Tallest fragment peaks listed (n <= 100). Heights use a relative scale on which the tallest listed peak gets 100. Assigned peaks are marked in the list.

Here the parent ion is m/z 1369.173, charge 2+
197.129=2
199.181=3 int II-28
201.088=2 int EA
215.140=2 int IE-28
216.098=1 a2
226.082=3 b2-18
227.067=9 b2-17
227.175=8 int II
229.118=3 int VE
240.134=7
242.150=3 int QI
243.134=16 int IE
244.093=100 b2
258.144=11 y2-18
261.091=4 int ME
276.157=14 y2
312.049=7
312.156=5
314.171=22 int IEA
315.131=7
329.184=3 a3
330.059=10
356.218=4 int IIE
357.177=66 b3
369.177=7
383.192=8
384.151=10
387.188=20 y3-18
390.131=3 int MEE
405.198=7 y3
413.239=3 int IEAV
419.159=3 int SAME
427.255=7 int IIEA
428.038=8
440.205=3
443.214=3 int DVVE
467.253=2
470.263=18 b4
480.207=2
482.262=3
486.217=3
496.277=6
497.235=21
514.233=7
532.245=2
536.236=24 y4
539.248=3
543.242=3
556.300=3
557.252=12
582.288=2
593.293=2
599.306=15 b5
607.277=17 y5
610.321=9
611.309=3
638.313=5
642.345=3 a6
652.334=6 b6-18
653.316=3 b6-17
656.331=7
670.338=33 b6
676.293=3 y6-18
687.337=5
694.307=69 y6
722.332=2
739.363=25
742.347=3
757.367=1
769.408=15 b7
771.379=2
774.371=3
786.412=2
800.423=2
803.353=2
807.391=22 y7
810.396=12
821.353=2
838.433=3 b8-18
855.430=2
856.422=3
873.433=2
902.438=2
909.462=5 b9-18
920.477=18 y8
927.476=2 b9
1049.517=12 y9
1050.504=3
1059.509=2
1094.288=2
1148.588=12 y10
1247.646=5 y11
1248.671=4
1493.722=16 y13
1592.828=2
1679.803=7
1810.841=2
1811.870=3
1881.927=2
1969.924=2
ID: DQIIEAVSAMSVMDVVELISAMEEK (very high)
Modified residues: none; Chemical formula: C116H197N27O42S3; Calculated monoisotopic mass: 2736.3272 Da; Share of listed intensity explained: 70%; Measured neutral mass: 2736.331 Da

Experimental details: Runs appear to be phosphoproteomic analyses (HAMMOC phosphopeptide enrichment) of Klebsiella pneumoniae and a magA-related sample. Enzyme used for proteolysis: trypsin.